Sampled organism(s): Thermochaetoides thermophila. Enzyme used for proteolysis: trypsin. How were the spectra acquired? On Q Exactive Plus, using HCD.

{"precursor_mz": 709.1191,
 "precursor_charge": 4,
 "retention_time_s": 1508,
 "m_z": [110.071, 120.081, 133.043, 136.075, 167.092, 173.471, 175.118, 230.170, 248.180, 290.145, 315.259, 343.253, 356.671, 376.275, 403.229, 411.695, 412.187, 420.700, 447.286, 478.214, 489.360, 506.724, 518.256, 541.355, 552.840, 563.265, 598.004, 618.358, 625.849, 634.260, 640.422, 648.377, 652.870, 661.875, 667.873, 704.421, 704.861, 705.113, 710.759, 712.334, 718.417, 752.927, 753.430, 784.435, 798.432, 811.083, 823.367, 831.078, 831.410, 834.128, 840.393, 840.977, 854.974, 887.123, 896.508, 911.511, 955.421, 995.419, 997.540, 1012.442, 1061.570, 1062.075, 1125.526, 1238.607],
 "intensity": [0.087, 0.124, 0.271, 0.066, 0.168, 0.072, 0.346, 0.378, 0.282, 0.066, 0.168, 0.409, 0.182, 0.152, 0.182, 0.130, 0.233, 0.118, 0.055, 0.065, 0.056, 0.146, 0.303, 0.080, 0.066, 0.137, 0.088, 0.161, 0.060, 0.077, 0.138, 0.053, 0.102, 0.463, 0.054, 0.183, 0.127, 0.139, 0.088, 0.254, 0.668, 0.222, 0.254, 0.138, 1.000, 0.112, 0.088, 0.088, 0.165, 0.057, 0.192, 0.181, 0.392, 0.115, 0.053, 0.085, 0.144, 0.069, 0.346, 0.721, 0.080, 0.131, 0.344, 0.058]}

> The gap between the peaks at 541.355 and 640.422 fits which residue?
The match is valine (V): gap 99.067, residue mass 99.068.

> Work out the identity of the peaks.
y1 +R at 175.118, y2 +D at 290.145, y3 +I at 403.229, y4 +D at 518.256, y5 +H(+57.02) at 712.334, y5^2 at 356.671, y6 +Q at 840.393, y6^2 at 420.700, y7 +D at 955.421, y7^2 at 478.214, y8 +G at 1012.442, y8^2 at 506.724, y9 +L at 1125.526, y9^2 at 563.265, y10 +I at 1238.607, y21^3 at 831.078, b1 +(+229.16)-L at 343.253, b3 +PT at 541.355, b4 +V at 640.422, b6^2 +PR at 447.286, b8^2 +PN at 552.840, b9^2 +M at 618.358, b10^2 +S at 661.875, b11^2 +I at 718.417, b12^2 +C(+57.02) at 798.432, b13^2 +I at 854.974, b14^2 +L at 911.511, b16^2 +GD at 997.540, b17^2 +Q at 1061.570, b19^3 +H(+57.02)D at 811.083, b21^3 +ID at 887.123, y6-NH3 at 823.367, y6-H2O^2 at 411.695, y6-NH3^2 at 412.187, y8-NH3 at 995.419, b10-H2O^2 at 652.870, a1 at 315.259, p-NH3^4 at 704.861, internal-PTVPRP at 648.377, immonium H at 110.071, immonium C(cam) at 133.043, whole tag at 230.170, p-NH3^4+i at 705.113, y21^3+i at 831.410, b17^2+i at 1062.075

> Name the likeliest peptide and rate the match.
(+229.16)-LPTVPRPNMSIC(+57.02)ILGDQH(+57.02)DIDR
Probability: 0.90
Other contenders: -

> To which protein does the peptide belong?
Ribosomal protein (CTHT_0023560, G0S4Z9, Chaetomium thermophilum), residues 55 to 76.